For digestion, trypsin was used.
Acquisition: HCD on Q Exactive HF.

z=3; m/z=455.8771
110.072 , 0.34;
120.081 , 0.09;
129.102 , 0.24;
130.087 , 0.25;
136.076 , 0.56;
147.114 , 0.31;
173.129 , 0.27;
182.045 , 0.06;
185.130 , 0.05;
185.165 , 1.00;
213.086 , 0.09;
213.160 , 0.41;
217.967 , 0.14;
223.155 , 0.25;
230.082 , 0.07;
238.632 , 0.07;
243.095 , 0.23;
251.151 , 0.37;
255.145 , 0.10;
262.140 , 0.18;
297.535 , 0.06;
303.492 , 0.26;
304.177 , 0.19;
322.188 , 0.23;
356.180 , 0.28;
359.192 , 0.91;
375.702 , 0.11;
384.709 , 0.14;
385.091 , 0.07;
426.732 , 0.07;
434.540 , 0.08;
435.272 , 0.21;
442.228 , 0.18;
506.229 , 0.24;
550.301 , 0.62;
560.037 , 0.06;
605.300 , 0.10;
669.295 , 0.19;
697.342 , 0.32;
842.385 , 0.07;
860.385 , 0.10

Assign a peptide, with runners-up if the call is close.
HLALDM(ox)YM(ox)PDK
Estimated probability: 99%
Lower-ranked matches: none

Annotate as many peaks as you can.
* 110.07 = imm H
* 129.10 = y1-H2O
* 130.09 = y1-NH3
* 136.08 = imm Y
* 147.11 = y1
* 185.13 = internal LA
* 213.09 = internal PD
* 223.16 = a2
* 251.15 = b2
* 262.14 = y2
* 304.18 = b3-H2O
* 322.19 = b3
* 359.19 = y3
* 435.27 = b4
* 442.23 = y4-CH4SO
* 506.23 = y4
* 550.30 = b5
* 669.30 = y5
* 697.34 = b6
* 842.39 = b7-H2O
* 860.39 = b7

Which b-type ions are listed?
b2, b3, b4, b5, b6 and b7.

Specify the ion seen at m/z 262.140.
Ion y2 is the peak at m/z 262.140: the last 2 residues (DK), charge 1+.

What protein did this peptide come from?
Large ribosomal subunit protein uL6 (RpL9, P50882), residues 40 to 50.